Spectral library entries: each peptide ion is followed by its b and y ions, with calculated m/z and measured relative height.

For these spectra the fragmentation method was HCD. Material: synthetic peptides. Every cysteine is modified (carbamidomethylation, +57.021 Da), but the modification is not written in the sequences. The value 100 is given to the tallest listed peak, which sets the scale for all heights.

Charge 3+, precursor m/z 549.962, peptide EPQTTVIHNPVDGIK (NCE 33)
147.113 = 45% [y1]
227.103 = 2% [b2]
260.197 = 5% [y2]
314.687 = 9% [y6++]
317.218 = 58% [y3]
355.161 = 2% [b3]
371.708 = 2% [y7++]
432.245 = 20% [y4]
440.238 = 82% [y8++]
496.780 = 62% [y9++]
531.314 = 4% [y5]
546.314 = 42% [y10++]
596.838 = 60% [y11++]
628.366 = 100% [y6]
647.362 = 80% [y12++]
656.325 = 1% [b6]
711.391 = 17% [y13++]
742.409 = 77% [y7]
751.386 = 5% [b14++]
879.468 = 60% [y8]
992.552 = 23% [y9]
1091.621 = 7% [y10]
1192.668 = 2% [y11]
1293.716 = 1% [y12]

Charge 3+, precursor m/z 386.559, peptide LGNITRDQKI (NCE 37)
132.102 = 27% [y1]
171.113 = 25% [b2]
260.197 = 27% [y2]
285.156 = 21% [b3]
380.719 = 6% [y6++]
385.711 = 3% [b7++]
388.255 = 7% [y3]
437.261 = 3% [y7++]
503.282 = 7% [y4]
513.788 = 4% [b9++]
659.383 = 17% [y5]
760.431 = 100% [y6]
770.416 = 11% [b7]
873.515 = 32% [y7]

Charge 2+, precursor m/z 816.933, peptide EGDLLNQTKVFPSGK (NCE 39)
147.113 = 16% [y1]
187.071 = 3% [b2]
204.134 = 37% [y2]
291.166 = 37% [y3]
302.098 = 66% [b3]
388.219 = 100% [y4]
415.182 = 11% [b4]
528.266 = 3% [b5]
535.287 = 40% [y5]
553.304 = 13% [y10++]
634.356 = 10% [y6]
666.388 = 5% [y12++]
762.451 = 7% [y7]
863.499 = 6% [y8]
991.557 = 2% [y9]
1098.579 = 2% [b10]
1105.600 = 5% [y10]

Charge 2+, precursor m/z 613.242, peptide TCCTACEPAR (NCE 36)
175.119 = 11% [y1]
246.156 = 1% [y2]
262.086 = 35% [b2]
343.209 = 37% [y3]
422.116 = 5% [b3]
472.251 = 12% [y4]
482.702 = 1% [y8++]
562.718 = 1% [y9++]
594.201 = 1% [b5]
632.282 = 36% [y5]
703.319 = 43% [y6]
804.367 = 62% [y7]
964.398 = 100% [y8]
1124.428 = 3% [y9]